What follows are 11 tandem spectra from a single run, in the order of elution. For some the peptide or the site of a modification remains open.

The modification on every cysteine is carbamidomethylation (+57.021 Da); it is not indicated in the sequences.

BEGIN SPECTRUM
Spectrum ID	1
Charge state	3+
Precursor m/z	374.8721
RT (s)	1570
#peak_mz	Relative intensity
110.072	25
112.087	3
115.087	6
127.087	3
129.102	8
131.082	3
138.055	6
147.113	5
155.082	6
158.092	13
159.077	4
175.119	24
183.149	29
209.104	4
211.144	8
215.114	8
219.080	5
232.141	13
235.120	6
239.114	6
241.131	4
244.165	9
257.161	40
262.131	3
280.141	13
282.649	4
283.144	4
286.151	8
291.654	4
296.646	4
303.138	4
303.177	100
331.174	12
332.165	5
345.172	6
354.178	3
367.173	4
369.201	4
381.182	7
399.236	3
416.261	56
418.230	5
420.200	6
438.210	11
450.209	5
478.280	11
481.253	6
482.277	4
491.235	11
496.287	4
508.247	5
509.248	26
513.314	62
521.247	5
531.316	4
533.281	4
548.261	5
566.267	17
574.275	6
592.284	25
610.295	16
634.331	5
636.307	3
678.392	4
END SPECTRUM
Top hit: AAHTGATPIAGR [near certain, 99%]
Chemical formula: C47H79N17O15
Mass error: +0.3 ppm
Explained peaks:
- 110.072: immonium H
- 112.087: immonium R-NH3
- 115.087: a2
- 131.082: internal-TG-CO
- 158.092: y1-NH3
- 159.077: internal-TG
- 175.119: y1
- 183.149: internal-PI-CO
- 209.104: internal-AH
- 211.144: internal-PI
- 215.114: y2-NH3
- 232.141: y2
- 239.114: internal-HT
- 257.161: y5^2
- 262.131: b3-H2O
- 280.141: b3
- 286.151: y3-NH3
- 296.646: b7-H2O^2
- 303.177: y3
- 345.172: b8-H2O^2
- 354.178: b8^2
- 367.173: internal-AHTG
- 369.201: prec-NH3^3
- 399.236: y4-NH3
- 416.261: y4
- 420.200: b5-H2O
- 438.210: b5
- 481.253: a6
- 491.235: b6-H2O
- 496.287: y5-NH3
- 509.248: b6
- 513.314: y5
- 592.284: b7-H2O
- 610.295: b7

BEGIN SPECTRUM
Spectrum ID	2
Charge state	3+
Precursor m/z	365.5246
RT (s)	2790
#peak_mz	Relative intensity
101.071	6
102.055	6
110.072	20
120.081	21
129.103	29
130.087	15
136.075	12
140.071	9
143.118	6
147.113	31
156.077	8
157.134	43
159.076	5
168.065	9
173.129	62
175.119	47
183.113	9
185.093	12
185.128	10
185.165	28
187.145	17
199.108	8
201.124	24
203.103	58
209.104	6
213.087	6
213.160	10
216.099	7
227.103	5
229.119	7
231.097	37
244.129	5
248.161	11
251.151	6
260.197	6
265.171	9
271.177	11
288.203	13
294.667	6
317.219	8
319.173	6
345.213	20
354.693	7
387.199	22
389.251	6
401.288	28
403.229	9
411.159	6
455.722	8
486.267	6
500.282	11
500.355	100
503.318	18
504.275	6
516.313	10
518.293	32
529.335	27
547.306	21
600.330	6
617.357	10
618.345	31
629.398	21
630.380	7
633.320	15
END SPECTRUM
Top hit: ALSDAHIPDR [likely, 80%] / something else [long shot, 20%]
Explained peaks:
- 110.072: immonium H
- 157.134: a2
- 175.119: y1
- 185.128: b2
- 319.173: y5^2
- 387.199: y3
- 455.722: y8^2
- 500.282: y4

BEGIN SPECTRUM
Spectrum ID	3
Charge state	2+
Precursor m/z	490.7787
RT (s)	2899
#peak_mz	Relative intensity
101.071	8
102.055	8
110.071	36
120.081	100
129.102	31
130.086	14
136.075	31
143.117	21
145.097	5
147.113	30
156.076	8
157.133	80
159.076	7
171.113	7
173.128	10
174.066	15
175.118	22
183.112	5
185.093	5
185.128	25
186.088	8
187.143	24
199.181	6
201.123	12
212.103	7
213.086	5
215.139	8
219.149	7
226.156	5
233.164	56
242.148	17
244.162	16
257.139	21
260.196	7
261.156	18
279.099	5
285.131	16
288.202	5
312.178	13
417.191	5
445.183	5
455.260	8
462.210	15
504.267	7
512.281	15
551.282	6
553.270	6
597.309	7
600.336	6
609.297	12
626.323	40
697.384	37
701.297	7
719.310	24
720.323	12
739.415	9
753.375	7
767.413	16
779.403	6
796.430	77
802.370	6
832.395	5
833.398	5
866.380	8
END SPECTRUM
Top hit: AIGINGPNPK [near certain, 99%]
Chemical formula: C43H73N13O13
Mass error: -2.3 ppm
Explained peaks:
- 129.102: y1-H2O
- 130.086: y1-NH3
- 147.113: y1
- 157.133: a2
- 185.128: b2
- 226.156: y2-H2O
- 242.148: b3
- 244.162: y2
- 455.260: y4
- 512.281: y5
- 609.297: y6-NH3
- 626.323: y6
- 739.415: y7
- 779.403: y8-NH3
- 796.430: y8

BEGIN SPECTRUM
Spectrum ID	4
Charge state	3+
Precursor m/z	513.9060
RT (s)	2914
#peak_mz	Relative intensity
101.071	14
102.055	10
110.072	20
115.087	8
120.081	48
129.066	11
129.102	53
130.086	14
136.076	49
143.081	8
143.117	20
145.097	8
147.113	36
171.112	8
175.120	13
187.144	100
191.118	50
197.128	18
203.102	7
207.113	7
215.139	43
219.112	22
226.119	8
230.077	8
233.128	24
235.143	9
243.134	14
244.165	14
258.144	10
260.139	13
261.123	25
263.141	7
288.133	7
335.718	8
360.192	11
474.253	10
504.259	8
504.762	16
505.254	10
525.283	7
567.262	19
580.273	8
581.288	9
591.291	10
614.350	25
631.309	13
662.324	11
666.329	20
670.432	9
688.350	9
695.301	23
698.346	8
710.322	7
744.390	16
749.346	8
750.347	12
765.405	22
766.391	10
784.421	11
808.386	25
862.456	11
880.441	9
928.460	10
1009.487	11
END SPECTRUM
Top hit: TWEDPNVSHPETK [likely, 75%] / something else [long shot, 25%]
Explained peaks:
- 102.055: immonium E
- 110.072: immonium H
- 129.102: y1-H2O
- 130.086: y1-NH3
- 147.113: y1
- 260.139: a2
- 288.133: b2
- 474.253: y4
- 504.762: y9^2
- 698.346: y6

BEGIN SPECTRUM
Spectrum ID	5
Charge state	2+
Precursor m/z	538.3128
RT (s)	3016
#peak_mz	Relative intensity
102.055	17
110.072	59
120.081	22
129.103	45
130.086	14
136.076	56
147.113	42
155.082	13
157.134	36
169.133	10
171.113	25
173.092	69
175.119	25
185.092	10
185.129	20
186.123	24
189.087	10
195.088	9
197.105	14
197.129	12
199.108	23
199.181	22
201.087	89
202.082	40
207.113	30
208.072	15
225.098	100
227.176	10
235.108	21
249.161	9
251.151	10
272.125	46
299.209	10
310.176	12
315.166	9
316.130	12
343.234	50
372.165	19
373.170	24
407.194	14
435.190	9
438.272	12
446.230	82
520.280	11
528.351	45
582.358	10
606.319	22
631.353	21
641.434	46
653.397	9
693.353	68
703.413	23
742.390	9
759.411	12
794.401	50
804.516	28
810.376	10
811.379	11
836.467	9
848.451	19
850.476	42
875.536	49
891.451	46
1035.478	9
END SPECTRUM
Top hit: AEAYLGKPVK [near certain, 99%]
Chemical formula: C50H82N12O14
Mass error: +3.4 ppm
Explained peaks:
- 102.055: immonium E
- 129.103: y1-H2O
- 130.086: y1-NH3
- 136.076: immonium Y
- 147.113: y1
- 173.092: a2
- 201.087: b2
- 272.125: b3
- 299.209: internal-LGK
- 343.234: y3
- 407.194: a4
- 435.190: b4
- 438.272: y8^2
- 528.351: y5
- 641.434: y6
- 875.536: y8

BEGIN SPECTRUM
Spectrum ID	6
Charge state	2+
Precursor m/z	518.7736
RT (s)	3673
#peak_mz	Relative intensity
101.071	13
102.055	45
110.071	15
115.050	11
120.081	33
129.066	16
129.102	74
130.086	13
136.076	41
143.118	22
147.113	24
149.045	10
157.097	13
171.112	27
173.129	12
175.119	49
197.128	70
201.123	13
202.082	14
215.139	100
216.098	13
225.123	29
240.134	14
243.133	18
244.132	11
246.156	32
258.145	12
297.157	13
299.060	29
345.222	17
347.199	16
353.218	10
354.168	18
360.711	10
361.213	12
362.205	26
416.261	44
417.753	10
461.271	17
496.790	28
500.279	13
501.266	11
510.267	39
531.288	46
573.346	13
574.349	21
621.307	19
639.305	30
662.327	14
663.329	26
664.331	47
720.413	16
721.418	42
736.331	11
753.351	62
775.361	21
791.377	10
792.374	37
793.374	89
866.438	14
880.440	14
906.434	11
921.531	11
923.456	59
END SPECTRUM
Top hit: LGLNEYATR [near certain, 99%]
Chemical formula: C45H73N13O15
Mass error: -2.2 ppm
Explained peaks:
- 102.055: immonium E
- 136.076: immonium Y
- 143.118: a2
- 171.112: b2
- 175.119: y1
- 347.199: y3
- 510.267: y4
- 639.305: y5
- 736.331: y6-NH3
- 753.351: y6
- 866.438: y7
- 906.434: y8-NH3
- 923.456: y8

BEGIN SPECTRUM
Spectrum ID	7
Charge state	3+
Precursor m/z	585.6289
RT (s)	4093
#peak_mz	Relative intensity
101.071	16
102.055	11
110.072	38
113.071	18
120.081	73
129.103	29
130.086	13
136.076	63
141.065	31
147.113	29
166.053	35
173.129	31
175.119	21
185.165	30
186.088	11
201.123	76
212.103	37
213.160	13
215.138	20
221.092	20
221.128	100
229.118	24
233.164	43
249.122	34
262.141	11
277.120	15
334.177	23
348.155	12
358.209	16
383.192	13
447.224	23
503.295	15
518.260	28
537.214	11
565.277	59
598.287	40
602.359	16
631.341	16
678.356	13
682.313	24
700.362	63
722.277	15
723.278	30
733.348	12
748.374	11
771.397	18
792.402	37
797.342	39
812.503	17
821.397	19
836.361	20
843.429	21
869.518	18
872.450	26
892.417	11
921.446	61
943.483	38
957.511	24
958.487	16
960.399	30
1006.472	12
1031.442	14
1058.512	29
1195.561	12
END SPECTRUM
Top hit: IFEAVHGSAPDIAGQDK [near certain, 99%]
Chemical formula: C77H119N21O26
Mass error: +0.8 ppm
Explained peaks:
- 101.071: immonium Q
- 102.055: immonium E
- 110.072: immonium H
- 120.081: immonium F
- 129.103: y1-H2O
- 130.086: y1-NH3
- 147.113: y1
- 233.164: a2
- 262.141: y2
- 348.155: internal-FEA
- 447.224: y4
- 518.260: y5
- 598.287: y12^2
- 631.341: y6
- 821.397: y16^2
- 843.429: y8
- 1058.512: y11
- 1195.561: y12

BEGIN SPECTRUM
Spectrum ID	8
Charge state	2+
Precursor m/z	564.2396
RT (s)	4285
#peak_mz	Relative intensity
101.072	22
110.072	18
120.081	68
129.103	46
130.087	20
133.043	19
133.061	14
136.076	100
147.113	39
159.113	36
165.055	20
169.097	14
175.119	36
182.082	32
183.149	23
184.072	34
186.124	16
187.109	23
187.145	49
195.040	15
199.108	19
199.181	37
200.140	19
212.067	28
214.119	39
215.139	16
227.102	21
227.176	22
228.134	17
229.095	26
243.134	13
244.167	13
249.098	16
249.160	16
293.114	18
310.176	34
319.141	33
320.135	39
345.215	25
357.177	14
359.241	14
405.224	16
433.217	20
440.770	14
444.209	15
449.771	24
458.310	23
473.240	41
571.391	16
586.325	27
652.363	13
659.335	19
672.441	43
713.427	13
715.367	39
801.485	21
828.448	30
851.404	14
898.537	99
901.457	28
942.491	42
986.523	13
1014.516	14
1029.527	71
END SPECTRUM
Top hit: VNLDTDCQY [toss-up, 45%] / something else [toss-up, 55%]
Explained peaks:
- 101.072: immonium Q
- 133.043: immonium C(cam)
- 136.076: immonium Y
- 182.082: y1
- 186.124: a2
- 214.119: b2
- 293.114: y2-NH3
- 310.176: b3-NH3

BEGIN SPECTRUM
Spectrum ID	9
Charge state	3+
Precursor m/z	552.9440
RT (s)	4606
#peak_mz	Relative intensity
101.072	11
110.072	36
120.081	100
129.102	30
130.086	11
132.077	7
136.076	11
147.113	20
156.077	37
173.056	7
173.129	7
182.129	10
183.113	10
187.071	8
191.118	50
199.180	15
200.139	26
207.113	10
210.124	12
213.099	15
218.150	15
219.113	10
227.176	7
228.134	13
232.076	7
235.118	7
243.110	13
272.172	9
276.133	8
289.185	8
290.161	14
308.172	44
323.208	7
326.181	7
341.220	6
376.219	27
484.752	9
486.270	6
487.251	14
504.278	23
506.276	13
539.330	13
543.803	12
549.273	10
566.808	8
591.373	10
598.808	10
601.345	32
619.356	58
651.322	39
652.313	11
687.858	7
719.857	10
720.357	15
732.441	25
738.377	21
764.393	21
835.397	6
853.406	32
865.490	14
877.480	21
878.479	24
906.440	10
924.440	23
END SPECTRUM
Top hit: AFNQVEIRPEM[+15.9949]LGH [very likely, 90%]
Chemical formula: C72H113N21O22S
Mass error: +0.7 ppm
Explained peaks:
- 101.072: immonium Q
- 110.072: immonium H
- 120.081: immonium F
- 156.077: y1
- 191.118: a2
- 213.099: y2
- 219.113: b2
- 308.172: y3-H2O
- 326.181: y3
- 484.752: y8^2
- 549.273: y9^2
- 566.808: y10-CH4SO^2
- 598.808: y10^2
- 687.858: y12-CH4SO^2
- 719.857: y12^2
- 720.357: y12^2 isotope

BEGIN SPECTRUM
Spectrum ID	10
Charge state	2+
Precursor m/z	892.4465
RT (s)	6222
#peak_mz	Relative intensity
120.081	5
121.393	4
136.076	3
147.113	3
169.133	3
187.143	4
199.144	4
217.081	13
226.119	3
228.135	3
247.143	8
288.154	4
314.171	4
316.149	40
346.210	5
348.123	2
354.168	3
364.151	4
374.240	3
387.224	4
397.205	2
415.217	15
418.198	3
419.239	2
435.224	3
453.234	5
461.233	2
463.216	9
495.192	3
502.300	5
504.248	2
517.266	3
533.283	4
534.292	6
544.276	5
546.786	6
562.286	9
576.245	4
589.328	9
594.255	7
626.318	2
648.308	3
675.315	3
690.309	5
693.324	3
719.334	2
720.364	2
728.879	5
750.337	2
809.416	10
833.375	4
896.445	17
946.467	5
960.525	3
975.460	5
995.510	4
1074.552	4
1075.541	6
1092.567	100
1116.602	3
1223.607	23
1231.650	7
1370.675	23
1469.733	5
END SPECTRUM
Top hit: PVSGYSGANLKDHVDPK [long shot, 20%] / QTMPRPYTFQVSSGGK [long shot, 5%] / something else [likely, 75%]
Different peptides fit this precursor.
Explained peaks, taking the likeliest candidate:
- 136.076: immonium Y
- 147.113: y1
- 169.133: a2
- 504.248: b5
- 533.283: y9^2
- 648.308: b7
- 693.324: y6-NH3
- 719.334: b8
- 833.375: b9
- 946.467: b10
- 1074.552: b11

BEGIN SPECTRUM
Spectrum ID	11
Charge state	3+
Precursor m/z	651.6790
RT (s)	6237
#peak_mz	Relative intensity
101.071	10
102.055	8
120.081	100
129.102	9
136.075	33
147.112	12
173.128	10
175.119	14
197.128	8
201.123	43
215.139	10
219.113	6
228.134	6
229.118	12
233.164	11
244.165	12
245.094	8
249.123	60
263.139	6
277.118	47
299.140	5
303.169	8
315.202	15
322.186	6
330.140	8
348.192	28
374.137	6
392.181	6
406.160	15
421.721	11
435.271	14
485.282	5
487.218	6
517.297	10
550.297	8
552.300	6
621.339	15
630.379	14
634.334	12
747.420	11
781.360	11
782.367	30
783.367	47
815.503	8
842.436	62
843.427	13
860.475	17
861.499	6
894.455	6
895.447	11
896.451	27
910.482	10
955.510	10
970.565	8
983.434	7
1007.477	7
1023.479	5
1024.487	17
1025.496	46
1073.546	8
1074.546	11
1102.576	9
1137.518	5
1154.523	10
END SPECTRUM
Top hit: PSDLNNNLDLNLITTPAK [toss-up, 60%] / something else [toss-up, 40%]
Explained peaks:
- 129.102: y1-H2O
- 147.112: y1
- 201.123: y2-NH3
- 315.202: y3
- 517.297: y5
- 630.379: y6
- 983.434: b9

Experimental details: The proteins were cleaved with trypsin. The technique used to fragment the peptides was HCD.